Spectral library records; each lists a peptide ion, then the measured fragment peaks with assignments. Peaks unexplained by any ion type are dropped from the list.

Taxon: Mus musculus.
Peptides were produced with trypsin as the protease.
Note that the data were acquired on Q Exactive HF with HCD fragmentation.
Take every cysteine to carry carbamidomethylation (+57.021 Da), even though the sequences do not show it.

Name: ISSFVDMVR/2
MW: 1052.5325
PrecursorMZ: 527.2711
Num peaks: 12
120.081 100 F immonium
158.092 11 y1-NH3
173.128 55 a2
175.118 68 y1
183.112 15 b2-H2O
201.123 29 b2
405.226 31 y3
520.253 27 y4
619.320 32 y5
766.394 19 y6
853.419 59 y7
940.451 62 y8
P(correct): 99%

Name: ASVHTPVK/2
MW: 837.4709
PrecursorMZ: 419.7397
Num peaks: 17
129.102 100 y1-H2O
130.086 55 y1-NH3
131.080 9 a2
147.112 91 y1
159.076 8 b2
246.180 9 y2
291.172 13 y5++
338.181 12 internal VHT
340.706 7 y6++
343.233 33 y3
395.201 7 b4
425.211 7 internal SVHT
444.280 17 y4
496.250 18 b5
563.330 12 y5-H2O
575.285 9 b6-H2O
581.336 11 y5
P(correct): 99%

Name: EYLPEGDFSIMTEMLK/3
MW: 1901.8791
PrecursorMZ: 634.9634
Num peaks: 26
120.080 100 F immonium
129.102 16 y1-H2O
130.086 15 y1-NH3
136.075 19 Y immonium
147.112 18 y1
173.127 8 internal SI-CO
199.107 21 internal PE-CO
201.122 6 internal SI
213.085 5 internal TE-H2O
227.101 23 internal PE
231.097 14 internal TE
260.195 21 y2
265.117 40 a2
284.123 15 internal PEG
293.112 30 b2
302.098 5 internal EGD
344.123 6 internal MTE-H2O
362.135 24 internal MTE
388.184 4 b3-H2O
391.236 16 y3
399.149 64 internal PEGD
520.275 6 y4
621.325 27 y5
752.365 42 y6
865.446 8 y7
952.473 6 y8
P(correct): 99%

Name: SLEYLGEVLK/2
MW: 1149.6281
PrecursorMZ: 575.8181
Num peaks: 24
129.102 14 y1-H2O
130.086 11 y1-NH3
136.075 17 Y immonium
147.112 17 y1
171.112 3 internal LG
173.128 100 a2
187.071 5 internal GE
201.123 33 b2
215.138 10 internal LE-CO
243.133 10 internal LE
260.196 10 y2
265.117 6 internal EY-CO
286.139 8 internal GEV
293.112 4 internal EY
300.155 6 internal LGE
312.153 3 b3-H2O
330.166 10 b3
359.263 8 y3
399.222 3 internal LGEV
463.217 4 internal EYLG
545.327 16 y5
658.409 12 y6
821.472 12 y7
950.516 16 y8
P(correct): 99%